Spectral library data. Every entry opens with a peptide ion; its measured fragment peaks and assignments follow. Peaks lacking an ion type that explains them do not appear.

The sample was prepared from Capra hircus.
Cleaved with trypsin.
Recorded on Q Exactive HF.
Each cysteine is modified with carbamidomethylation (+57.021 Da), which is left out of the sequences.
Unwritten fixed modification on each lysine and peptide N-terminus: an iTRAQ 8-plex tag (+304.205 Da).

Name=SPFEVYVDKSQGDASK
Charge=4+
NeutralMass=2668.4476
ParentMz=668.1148
mz  Abundance (%)  Ion
101.071  4.1  immonium Q
102.055  21.6  immonium E
136.076  100.0  immonium Y
216.099  4.5  SQ internal
245.128  5.0  PF internal
277.119  3.5  FE internal
305.209  19.2  cleaved tag
374.171  13.3  PFE internal
392.241  72.6  b1
451.314  22.6  y1
538.347  19.9  y2
548.335  6.5  DK internal
608.370  9.2  a3
609.384  20.5  y3
636.362  29.2  b3
714.909  7.6  y8^2
724.414  6.4  y4
763.420  5.9  y5-H2O
764.407  6.2  y5-NH3
765.405  85.0  b4
772.424  11.1  y9^2
781.431  17.1  y5
821.965  8.1  y10^2
836.479  5.2  a5
864.473  41.6  b5
892.472  4.2  y6-NH3
903.488  4.5  y11^2
909.489  3.4  y6
996.521  8.9  y7
1027.537  9.3  b6
Match confidence: confident

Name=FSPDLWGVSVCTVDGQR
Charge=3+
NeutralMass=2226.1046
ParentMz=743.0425
mz  Abundance (%)  Ion
158.093  20.2  y1-NH3
159.092  100.0  immonium W
175.119  34.4  y1
360.199  70.2  y3
452.275  37.6  b1
475.227  10.9  y4
511.314  11.5  a2
539.311  15.8  b2
675.337  17.7  y6
751.388  67.8  b4
835.374  34.4  y7
864.478  44.4  b5
934.442  13.8  y8
1021.480  22.7  y9
Match confidence: confident

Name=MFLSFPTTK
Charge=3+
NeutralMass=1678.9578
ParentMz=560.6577
mz  Abundance (%)  Ion
171.113  23.2  PT-CO internal
181.097  9.0  PT-H2O internal
199.108  12.4  PT internal
305.209  19.1  cleaved tag
375.735  10.3  y4^2
408.254  13.9  a1
436.249  100.0  b1
451.315  32.7  y1
534.351  3.7  y2-H2O
552.362  39.7  y2
555.323  26.1  a2
583.318  76.7  b2
635.402  3.6  y3-H2O
653.410  31.5  y3
668.407  9.5  a3
696.402  28.5  b3
732.451  5.4  y4-H2O
750.463  28.5  y4
755.440  6.3  a4
765.423  56.4  b4-H2O
783.434  22.9  b4
902.510  4.8  a5
912.492  4.8  b5-H2O
930.499  2.7  b5
Match confidence: confident

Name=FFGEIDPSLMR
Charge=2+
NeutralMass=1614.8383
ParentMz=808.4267
mz  Abundance (%)  Ion
104.053  2.2  immonium M
157.096  1.8  PS-CO internal
158.094  3.0  y1-NH3
167.082  3.0  PS-H2O internal
175.119  15.2  y1
185.092  3.9  PS internal
187.073  2.0  GE internal
280.166  5.4  PSL-H2O internal
289.133  5.5  y2-NH3
298.178  7.3  PSL internal
306.160  1.9  y2
402.218  2.3  y3-NH3
424.283  4.1  a1
429.220  1.8  PSLM internal
452.279  12.6  b1
571.351  3.9  a2
585.322  5.2  y5-H2O
586.303  9.6  y5-NH3
599.344  2.4  b2
603.329  100.0  y5
656.366  1.9  b3
701.326  1.6  y6-NH3
757.416  2.3  a4
785.413  7.0  b4
898.500  1.7  b5
1013.524  7.5  b6
1164.582  5.1  y10
Match confidence: confident